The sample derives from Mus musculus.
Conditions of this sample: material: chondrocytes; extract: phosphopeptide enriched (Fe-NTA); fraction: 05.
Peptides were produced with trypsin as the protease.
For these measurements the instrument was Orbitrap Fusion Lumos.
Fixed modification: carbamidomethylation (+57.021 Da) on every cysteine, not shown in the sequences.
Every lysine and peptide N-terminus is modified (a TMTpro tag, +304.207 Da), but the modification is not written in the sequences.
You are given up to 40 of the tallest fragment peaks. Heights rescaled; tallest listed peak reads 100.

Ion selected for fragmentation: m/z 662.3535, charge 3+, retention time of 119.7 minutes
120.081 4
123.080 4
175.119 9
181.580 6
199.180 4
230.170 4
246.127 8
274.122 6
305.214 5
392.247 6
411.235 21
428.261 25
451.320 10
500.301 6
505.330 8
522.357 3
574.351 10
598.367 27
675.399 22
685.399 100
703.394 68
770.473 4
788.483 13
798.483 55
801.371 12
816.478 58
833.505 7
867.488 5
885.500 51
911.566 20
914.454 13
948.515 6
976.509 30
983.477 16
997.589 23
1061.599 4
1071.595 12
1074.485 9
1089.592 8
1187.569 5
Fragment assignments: 175.12 [y1] | 246.13 [int(LC-CO)] | 274.12 [int(LC)] | 305.21 [cleaved tag] | 392.25 [b1] | 411.24 [y4-NH3] | 428.26 [y4] | 505.33 [b2] | 574.35 [b3-H3PO4] | 598.37 [y6] | 685.40 [y7] | 703.39 [b4-H3PO4] | 798.48 [y8] | 801.37 [b4] | 816.48 [b5-H3PO4] | 911.57 [y9] | 914.45 [b5] | 976.51 [b6-H3PO4] | 1071.60 [y10] | 1074.49 [b6] | 1089.59 [b7-H3PO4] | 1187.57 [b7]
Candidates:
- SLS(ph)ELCLISVAPGVR (99%)
PTMs: phosphorylation on S3
Formula: C77[13C]7H147N20[15N]2O28PS
Calculated mass: 1984.0389 Da
Intensity explained: 73%
Bonds covered: 10 of 14
Protein match: Pleckstrin homology domain-containing family G member 5 (Plekhg5, Q66T02)
Position in protein: 962-976
Measured neutral mass: 1984.039 Da